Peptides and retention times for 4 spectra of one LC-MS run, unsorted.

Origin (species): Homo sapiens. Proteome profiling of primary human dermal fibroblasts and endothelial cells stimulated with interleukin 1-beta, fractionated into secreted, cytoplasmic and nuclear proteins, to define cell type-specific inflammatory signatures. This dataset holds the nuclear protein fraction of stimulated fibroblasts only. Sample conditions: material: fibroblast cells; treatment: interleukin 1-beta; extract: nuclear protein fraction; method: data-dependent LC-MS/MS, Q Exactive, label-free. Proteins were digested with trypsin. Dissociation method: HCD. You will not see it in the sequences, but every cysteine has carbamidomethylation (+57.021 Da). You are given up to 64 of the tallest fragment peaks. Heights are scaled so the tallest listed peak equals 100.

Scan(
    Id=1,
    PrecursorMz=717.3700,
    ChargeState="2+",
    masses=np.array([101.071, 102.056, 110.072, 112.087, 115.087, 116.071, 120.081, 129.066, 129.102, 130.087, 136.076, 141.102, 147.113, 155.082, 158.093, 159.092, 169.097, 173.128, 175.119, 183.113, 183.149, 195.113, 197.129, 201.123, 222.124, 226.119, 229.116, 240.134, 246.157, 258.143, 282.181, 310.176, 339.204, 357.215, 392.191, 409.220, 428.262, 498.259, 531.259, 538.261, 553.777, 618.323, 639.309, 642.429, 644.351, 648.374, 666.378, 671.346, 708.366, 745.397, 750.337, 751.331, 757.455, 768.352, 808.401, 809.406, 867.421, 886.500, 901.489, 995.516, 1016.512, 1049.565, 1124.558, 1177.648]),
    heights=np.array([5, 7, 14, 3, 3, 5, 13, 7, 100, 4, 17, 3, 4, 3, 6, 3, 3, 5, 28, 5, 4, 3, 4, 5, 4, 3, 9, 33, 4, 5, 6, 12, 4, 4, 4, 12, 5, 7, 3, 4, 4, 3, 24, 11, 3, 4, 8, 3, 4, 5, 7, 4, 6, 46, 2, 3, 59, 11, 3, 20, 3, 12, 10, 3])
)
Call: [-17.0265]-QVVEKVETEYAR - 0.99
Interpreted peaks: 101.07 = imm(Q) | 102.06 = imm(E) | 112.09 = imm(R-NH3) | 136.08 = imm(Y) | 158.09 = y1-NH3+ | 175.12 = y1+ | 183.11 = a2+ | 201.12 = int VE-CO | 229.12 = int VE | 240.13 = int EK-H2O | 246.16 = y2+ | 258.14 = int EK | 282.18 = a3+ | 310.18 = b3+ | 339.20 = int VEK-H2O | 357.22 = int VEK | 392.19 = y3-NH3+ | 409.22 = y3+ | 498.26 = y8++ | 538.26 = y4+ | 553.78 = y9-H2O++ | 639.31 = y5+ | 648.37 = b6-H2O+ | 666.38 = b6+ | 708.37 = prec-H2O++ | 750.34 = y6-H2O+ | 751.33 = y6-NH3+ | 768.35 = y6+ | 867.42 = y7+ | 995.52 = y8+ | 1124.56 = y9+
Recorded at 80.7 min

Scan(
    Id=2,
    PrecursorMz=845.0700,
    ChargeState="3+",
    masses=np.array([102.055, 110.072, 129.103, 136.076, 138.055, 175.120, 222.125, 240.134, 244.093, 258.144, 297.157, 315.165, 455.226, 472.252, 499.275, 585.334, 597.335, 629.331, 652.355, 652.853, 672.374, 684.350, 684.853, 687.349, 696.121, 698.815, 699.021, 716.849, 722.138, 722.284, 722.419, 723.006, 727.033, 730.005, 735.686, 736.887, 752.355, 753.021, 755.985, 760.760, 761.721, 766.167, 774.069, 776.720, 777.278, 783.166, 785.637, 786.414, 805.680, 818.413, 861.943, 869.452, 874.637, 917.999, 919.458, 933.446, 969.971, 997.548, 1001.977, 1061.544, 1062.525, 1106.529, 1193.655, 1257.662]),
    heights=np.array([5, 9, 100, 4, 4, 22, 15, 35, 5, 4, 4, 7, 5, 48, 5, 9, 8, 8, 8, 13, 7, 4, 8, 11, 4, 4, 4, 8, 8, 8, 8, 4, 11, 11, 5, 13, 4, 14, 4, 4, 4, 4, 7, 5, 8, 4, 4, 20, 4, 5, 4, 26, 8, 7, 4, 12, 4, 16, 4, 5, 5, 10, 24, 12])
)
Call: EKGSETDSAQDQPVKM[+15.9949]NSLPAER - 0.99
Interpreted peaks: 102.06 = a1+ | 175.12 = y1+ | 240.13 = b2-H2O+ | 258.14 = b2+ | 297.16 = b3-H2O+ | 315.17 = b3+ | 455.23 = y4-NH3+ | 472.25 = y4+ | 585.33 = y5+ | 597.34 = y11-CH4SO++ | 629.33 = y11++ | 672.37 = y6+ | 684.35 = y12-H2O++ | 684.85 = y12-NH3++ | 786.41 = y7+ | 869.45 = y8-CH4SO+ | 933.45 = y8+ | 997.55 = y9-CH4SO+ | 1001.98 = y18++ | 1061.54 = y9+ | 1106.53 = b21-H2O++ | 1257.66 = y11+
Recorded at 9.1 min

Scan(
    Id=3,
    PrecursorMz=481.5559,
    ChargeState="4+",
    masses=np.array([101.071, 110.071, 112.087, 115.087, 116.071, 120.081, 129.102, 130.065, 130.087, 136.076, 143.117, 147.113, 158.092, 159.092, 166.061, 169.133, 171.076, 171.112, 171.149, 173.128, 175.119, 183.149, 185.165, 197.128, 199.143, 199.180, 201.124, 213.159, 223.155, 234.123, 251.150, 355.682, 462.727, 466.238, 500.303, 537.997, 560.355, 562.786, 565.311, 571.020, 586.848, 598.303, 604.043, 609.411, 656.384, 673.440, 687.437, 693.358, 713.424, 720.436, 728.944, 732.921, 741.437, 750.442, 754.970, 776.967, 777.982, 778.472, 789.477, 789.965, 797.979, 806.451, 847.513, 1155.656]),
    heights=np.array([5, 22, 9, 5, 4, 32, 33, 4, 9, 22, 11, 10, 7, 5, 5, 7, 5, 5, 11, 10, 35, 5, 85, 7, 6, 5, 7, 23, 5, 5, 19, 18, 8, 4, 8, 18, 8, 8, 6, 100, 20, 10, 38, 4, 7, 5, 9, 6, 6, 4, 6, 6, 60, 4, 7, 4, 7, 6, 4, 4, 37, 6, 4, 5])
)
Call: LVVLGIRPIRLQVQYR - 0.99
Interpreted peaks: 101.07 = imm(Q) | 112.09 = imm(R-NH3) | 136.08 = imm(Y) | 143.12 = int LG-CO | 158.09 = y1-NH3+ | 171.11 = int LG | 171.15 = int VV-CO | 175.12 = y1+ | 185.17 = a2+ | 199.14 = int VV | 213.16 = b2+ | 466.24 = y3+ | 500.30 = y12+++ | 538.00 = y13+++ | 565.31 = y4+ | 571.02 = y14+++ | 586.85 = y9++ | 604.04 = y15+++ | 656.38 = y10-NH3++ | 741.44 = y12-NH3++ | 797.98 = y13-NH3++ | 806.45 = y6+ | 847.51 = y14-NH3++ | 1155.66 = y9-NH3+
Recorded at 134.3 min

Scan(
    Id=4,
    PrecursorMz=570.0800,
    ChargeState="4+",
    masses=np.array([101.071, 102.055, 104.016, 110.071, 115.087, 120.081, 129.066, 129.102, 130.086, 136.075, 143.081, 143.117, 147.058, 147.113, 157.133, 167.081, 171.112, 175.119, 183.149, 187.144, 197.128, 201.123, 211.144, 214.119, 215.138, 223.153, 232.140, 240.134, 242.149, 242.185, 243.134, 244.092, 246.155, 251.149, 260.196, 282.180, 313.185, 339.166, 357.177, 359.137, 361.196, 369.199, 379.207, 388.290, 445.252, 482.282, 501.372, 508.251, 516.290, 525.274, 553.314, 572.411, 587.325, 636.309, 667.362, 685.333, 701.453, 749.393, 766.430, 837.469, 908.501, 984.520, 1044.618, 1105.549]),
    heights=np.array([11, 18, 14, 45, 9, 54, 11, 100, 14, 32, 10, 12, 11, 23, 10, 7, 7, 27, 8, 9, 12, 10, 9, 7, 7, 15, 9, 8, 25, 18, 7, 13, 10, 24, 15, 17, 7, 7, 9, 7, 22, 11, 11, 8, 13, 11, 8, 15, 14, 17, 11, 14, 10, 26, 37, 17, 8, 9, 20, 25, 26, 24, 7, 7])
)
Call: HLQEQLNELKTEIEALKLK - 0.90
Interpreted peaks: 101.07 = imm(Q) | 102.06 = imm(E) | 110.07 = imm(H) | 129.10 = y1-H2O+ | 130.09 = y1-NH3+ | 147.11 = y1+ | 223.15 = a2+ | 242.19 = y2-H2O+ | 251.15 = b2+ | 260.20 = y2+ | 339.17 = int LNE-H2O | 357.18 = int LNE | 361.20 = b3-H2O+ | 379.21 = b3+ | 388.29 = y3+ | 501.37 = y4+ | 508.25 = b4+ | 572.41 = y5+ | 636.31 = b5+ | 701.45 = y6+ | 749.39 = b6+ | 1044.62 = y9+
Recorded at 168.7 min